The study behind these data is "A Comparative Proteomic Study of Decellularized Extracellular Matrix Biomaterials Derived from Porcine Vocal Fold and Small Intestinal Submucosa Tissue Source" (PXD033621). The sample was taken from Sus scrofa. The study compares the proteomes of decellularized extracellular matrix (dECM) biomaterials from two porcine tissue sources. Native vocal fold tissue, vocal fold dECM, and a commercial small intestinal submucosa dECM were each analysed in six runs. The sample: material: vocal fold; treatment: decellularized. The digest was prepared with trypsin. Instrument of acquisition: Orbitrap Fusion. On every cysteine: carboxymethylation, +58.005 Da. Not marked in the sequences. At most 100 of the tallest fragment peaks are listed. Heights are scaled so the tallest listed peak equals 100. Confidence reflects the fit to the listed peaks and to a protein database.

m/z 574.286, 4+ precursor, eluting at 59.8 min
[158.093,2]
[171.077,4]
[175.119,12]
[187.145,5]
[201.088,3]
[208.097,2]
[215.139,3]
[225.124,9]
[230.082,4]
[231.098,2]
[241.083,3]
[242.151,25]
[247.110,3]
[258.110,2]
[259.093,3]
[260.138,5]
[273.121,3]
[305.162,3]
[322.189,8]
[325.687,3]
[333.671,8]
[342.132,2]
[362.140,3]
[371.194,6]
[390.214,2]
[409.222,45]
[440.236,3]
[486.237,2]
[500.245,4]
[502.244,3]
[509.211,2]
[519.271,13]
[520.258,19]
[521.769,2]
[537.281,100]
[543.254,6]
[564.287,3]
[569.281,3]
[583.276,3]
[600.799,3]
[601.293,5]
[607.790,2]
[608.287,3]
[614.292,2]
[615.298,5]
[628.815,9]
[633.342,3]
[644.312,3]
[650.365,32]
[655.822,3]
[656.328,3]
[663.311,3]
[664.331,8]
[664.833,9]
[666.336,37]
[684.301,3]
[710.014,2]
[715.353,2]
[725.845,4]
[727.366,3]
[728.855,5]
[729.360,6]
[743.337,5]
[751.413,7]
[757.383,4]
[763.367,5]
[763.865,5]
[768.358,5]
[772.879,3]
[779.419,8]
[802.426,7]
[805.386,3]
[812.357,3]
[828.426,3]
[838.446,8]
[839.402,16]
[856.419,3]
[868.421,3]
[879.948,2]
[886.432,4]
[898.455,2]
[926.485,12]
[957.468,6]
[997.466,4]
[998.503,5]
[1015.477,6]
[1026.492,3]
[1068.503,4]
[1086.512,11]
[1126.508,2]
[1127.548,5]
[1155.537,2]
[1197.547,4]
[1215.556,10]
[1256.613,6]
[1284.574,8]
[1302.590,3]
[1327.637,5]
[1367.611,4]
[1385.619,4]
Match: LQEETLQREEAESTLQSFR (prob. 0.99)
Calculated monoisotopic mass: 2293.1186 Da
Matched intensity: 58%
Neutral mass: 2293.115 Da
Stretches of unproven order: L1-Q2, E4-T5, L6-E9
Interpreted peaks:
158.093 y1-NH3
175.119 y1
187.145 int(TL-CO)
201.088 int(EA)
215.139 int(TL)
225.124 b2-NH3
231.098 int(ET)
241.083 int(EE-H2O)
242.151 b2
258.110 int(QE)
259.093 int(EE)
260.138 y4-H2O 2+
305.162 y2-NH3
322.189 y2
325.687 y5 2+
371.194 b3
409.222 y3
486.237 int(REEA)
519.271 y4-H2O
520.258 y4-NH3
537.281 y4
543.254 int(QREE)
564.287 b9 2+
583.276 b5-H2O
601.293 b5
628.815 b10 2+
633.342 y5-NH3
650.365 y5
655.822 b11-NH3 2+
656.328 b11-NH3 2+ isotope
664.331 b11 2+
664.833 b11 2+ isotope
728.855 b12 2+
729.360 b12 2+ isotope
751.413 y6
763.367 b13-H2O 2+
763.865 b13-H2O 2+ isotope
838.446 y7
1256.613 b10